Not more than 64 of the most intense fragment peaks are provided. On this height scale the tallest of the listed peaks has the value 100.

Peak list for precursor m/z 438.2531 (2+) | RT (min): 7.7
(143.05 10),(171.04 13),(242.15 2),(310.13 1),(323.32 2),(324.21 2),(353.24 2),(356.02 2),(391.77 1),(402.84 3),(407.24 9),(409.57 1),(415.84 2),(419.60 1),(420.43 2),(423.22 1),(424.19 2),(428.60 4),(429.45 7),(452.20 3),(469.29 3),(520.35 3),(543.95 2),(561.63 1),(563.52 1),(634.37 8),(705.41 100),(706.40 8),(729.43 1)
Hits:
1) AVANLPYK, 0.99
Modified residues: none
Calculated mass: 874.4913 Da
Mass error: +0.4 ppm
Matched intensity: 85%
Backbone bonds with an ion: 6 of 7
Source protein: Collagen alpha-1(XII) chain (COL12A1, Q99715)
Position in protein: 1265-1272
Organism: Homo sapiens
Annotation: a2 (143.05), b2 (171.04), y7++ (402.84), y3 (407.24), parent-H2O++ (429.45), b5-NH3 (452.20), b5 (469.29), y4 (520.35), y5 (634.37), y6 (705.41), y6 isotope (706.40), b7 (729.43)

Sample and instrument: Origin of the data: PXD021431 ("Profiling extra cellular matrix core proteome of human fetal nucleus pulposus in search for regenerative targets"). The sample under study is from Homo sapiens. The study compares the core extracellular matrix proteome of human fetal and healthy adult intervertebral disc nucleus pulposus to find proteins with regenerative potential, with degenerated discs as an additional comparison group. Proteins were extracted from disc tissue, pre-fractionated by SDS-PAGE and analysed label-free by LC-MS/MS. Proteins were cut into peptides with trypsin. The fragmentation method was CID, and the measurements were made on LTQ Orbitrap Velos. The fragment scans are low resolution (about ±0.5 m/z).